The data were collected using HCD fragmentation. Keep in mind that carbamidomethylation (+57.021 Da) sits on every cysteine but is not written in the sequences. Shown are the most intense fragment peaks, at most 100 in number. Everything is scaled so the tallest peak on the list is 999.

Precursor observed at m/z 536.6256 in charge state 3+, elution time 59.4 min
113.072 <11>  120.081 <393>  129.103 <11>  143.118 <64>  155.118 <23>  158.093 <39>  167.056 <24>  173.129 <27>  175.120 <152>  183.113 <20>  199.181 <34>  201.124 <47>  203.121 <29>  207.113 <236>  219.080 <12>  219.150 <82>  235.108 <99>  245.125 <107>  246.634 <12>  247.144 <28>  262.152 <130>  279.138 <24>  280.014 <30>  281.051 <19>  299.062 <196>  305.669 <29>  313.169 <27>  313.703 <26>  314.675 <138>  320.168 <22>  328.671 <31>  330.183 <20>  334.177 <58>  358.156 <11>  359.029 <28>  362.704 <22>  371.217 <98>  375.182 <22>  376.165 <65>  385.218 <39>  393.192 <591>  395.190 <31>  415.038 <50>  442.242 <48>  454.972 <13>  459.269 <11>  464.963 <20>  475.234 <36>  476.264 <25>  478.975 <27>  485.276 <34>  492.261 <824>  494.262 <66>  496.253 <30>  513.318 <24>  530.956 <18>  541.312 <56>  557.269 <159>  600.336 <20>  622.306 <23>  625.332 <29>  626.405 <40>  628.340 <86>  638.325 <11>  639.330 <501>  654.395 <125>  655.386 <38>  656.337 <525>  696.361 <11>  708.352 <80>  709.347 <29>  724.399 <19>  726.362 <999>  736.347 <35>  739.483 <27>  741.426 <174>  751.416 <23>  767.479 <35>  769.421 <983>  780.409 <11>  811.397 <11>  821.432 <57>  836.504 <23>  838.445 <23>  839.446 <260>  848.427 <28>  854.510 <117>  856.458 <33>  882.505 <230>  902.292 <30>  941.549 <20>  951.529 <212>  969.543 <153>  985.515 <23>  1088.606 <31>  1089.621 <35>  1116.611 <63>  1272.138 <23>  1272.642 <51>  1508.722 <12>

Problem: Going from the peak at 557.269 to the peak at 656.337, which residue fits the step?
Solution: Measured gap 99.068 versus residue mass 99.068: a match to valine (V).

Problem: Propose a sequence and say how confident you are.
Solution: {"DGLRDVLLSFVMSR": "very high"}

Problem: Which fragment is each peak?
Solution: 120.081 -> imm. F, 158.093 -> y1-NH3, 173.129 -> internal LS-CO, 175.120 -> y1, 183.113 -> internal LS-H2O, 201.124 -> internal LS, 207.113 -> internal SF-CO, 219.080 -> internal MS, 219.150 -> internal FV-CO, 235.108 -> internal SF, 245.125 -> y2-NH3, 246.634 -> y4^2, 247.144 -> internal FV, 262.152 -> y2, 279.138 -> b5^2, 320.168 -> y5^2, 328.671 -> b6^2, 334.177 -> internal SFV, 375.182 -> y3-H2O, 376.165 -> y3-NH3, 385.218 -> b7^2, 393.192 -> y3, 442.242 -> b4, 475.234 -> y4-NH3, 476.264 -> b9-H2O^2, 485.276 -> b9^2, 492.261 -> y4, 557.269 -> b5, 622.306 -> y5-NH3, 628.340 -> a6, 638.325 -> b6-H2O, 639.330 -> y5, 656.337 -> b6, 708.352 -> y6-H2O, 726.362 -> y6, 741.426 -> a7, 751.416 -> b7-H2O, 769.421 -> b7, 821.432 -> y7-H2O, 839.446 -> y7, 854.510 -> a8, 882.505 -> b8, 941.549 -> a9, 951.529 -> b9-H2O, 969.543 -> b9, 1088.606 -> a10, 1116.611 -> b10

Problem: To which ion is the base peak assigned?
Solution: That peak, m/z 726.362, is y6: the last 6 residues (SFVMSR), charge 1+.

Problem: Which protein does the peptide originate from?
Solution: Protein FAM234B (FAM234B, A2RU67), residues 159 to 172.

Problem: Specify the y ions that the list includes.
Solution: y1, y2, y3, y4, y5, y6 and y7.

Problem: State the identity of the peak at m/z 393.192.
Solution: That's y3 at m/z 393.192, in other words the last 3 residues (MSR), charge 1+.